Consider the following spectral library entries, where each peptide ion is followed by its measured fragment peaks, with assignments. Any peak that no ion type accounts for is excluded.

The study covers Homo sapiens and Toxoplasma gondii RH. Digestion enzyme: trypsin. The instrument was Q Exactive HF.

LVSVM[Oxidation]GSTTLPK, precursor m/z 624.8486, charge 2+
129.103, 12 (y1-H2O) / 185.165, 25 (a2) / 213.160, 13 (b2) / 244.166, 28 (y2) / 282.182, 15 (b3-H2O) /
475.255, 14 (y9²⁺) / 646.376, 12 (y6) / 703.402, 74 (y7) / 786.437, 50 (y8-CH4SO) / 850.437, 90 (y8) /
874.439, 13 (b9-H2O) / 972.540, 100 (y10-CH4SO) / 1036.540, 73 (y10)
How sure: secure, 99%

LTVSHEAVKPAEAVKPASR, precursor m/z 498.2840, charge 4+
110.072, 4 (H immonium) / 169.098, 2 (int. PA) / 175.119, 4 (y1) / 187.144, 4 (a2) / 215.139, 2 (b2) /
225.099, 5 (int. SH) / 267.109, 2 (int. HE) / 298.140, 2 (int. PAE) / 333.189, 2 (y3) / 354.141, 3 (int. SHE) /
369.177, 5 (int. PAEA) / 425.179, 4 (int. SHEA) / 430.242, 63 (y4) / 437.215, 3 (int. HEAV) / 453.212, 2 (int. VSHE) /
468.246, 4 (int. PAEAV) / 513.294, 16 (y10²⁺) / 558.337, 26 (y5) / 577.337, 5 (y11²⁺) / 596.341, 3 (int. PAEAVK) /
657.404, 14 (y6) / 662.399, 5 (y13²⁺) / 726.909, 5 (y14²⁺) / 728.438, 21 (y7) / 837.436, 12 (b8) /
857.478, 23 (y8) / 928.526, 9 (y9) / 1025.579, 100 (y10)
How sure: secure, 99%

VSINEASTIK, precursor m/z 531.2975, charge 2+
129.103, 4 (y1-H2O) / 147.113, 3 (y1) / 244.094, 4 (int. NE) / 315.131, 4 (int. NEA) / 361.246, 3 (y3) /
428.213, 3 (int. INEA) / 448.278, 14 (y4) / 519.316, 15 (y5) / 543.279, 2 (b5) / 630.341, 5 (y6-H2O) /
648.354, 26 (y6) / 745.379, 28 (y7-NH3) / 762.401, 100 (y7) / 875.482, 37 (y8) / 944.499, 11 (y9-H2O) /
962.517, 73 (y9)
How sure: secure, 99%